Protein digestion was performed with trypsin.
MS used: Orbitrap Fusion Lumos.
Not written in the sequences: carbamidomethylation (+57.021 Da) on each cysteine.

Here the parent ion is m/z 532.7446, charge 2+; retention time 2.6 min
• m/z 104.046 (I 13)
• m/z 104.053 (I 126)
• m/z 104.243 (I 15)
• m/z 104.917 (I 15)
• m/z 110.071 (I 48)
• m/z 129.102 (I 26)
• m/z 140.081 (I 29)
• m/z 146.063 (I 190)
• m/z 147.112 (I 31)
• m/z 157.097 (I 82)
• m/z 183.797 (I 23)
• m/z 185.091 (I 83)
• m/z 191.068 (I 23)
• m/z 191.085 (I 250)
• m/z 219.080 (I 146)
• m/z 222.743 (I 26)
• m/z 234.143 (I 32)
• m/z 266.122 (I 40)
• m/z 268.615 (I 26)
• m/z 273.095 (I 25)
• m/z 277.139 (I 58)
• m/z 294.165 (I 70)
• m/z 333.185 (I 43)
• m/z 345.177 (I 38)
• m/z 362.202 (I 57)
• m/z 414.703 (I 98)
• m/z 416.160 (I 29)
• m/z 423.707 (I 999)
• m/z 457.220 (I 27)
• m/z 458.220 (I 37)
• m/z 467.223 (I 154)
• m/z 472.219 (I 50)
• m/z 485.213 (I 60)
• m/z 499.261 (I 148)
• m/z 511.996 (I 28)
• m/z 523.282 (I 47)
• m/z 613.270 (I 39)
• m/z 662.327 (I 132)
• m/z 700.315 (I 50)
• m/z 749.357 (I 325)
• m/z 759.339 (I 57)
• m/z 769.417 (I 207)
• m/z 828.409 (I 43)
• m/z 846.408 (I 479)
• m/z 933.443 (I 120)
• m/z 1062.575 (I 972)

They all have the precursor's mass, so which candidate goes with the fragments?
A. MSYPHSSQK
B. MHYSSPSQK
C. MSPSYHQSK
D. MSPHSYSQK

The answer is C.

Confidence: high
Ion assignments: 104.053: immonium M, 110.071: immonium H, 129.102: y1-H2O, 147.112: y1, 157.097: int SP-CO, 185.091: int SP, 191.085: a2, 219.080: b2, 234.143: y2, 266.122: int HQ, 345.177: y3-NH3, 362.202: y3, 414.703: y7-H2O 2+, 423.707: y7 2+, 458.220: y8-H2O 2+, 467.223: y8 2+, 485.213: int PSYH, 499.261: y4, 613.270: int PSYHQ, 662.327: y5, 749.357: y6, 828.409: y7-H2O, 846.408: y7, 933.443: y8